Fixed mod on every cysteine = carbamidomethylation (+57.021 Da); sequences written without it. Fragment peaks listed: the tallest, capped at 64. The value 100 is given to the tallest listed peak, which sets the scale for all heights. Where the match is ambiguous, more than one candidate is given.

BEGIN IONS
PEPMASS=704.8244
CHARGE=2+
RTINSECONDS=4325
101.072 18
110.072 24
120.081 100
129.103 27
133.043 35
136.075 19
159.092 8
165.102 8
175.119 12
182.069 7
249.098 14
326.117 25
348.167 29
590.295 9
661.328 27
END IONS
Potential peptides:
#1 (pyro)-QHVLEAFQFCF - 99%
Modified residues: cyclisation to pyroglutamate on the N-terminus
Monoisotopic mass: 1407.6282 Da
Intensity explained: 78%
Bonds covered: 5 of 10
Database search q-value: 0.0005
From protein: D-3-phosphoglycerate dehydrogenase (Phgdh, Q61753)
Position in protein: 523-533
Fragment ions: 120.081 [imm F] | 133.043 [imm C(cam)] | 348.167 [b3] | 661.328 [b6] | 326.117 [y2] | 110.072 [imm H] | 101.072 [imm Q] | 249.098 [b2] | 590.295 [b5]

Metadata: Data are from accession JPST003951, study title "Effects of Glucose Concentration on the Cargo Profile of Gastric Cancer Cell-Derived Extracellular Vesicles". The biological source of the sample is Mus musculus. Conditions of this sample: strain: GAN-KP gastric cancer cells; material: extracellular vesicles from conditioned medium. The digesting enzyme was trypsin. The measurements were made on Q Exactive.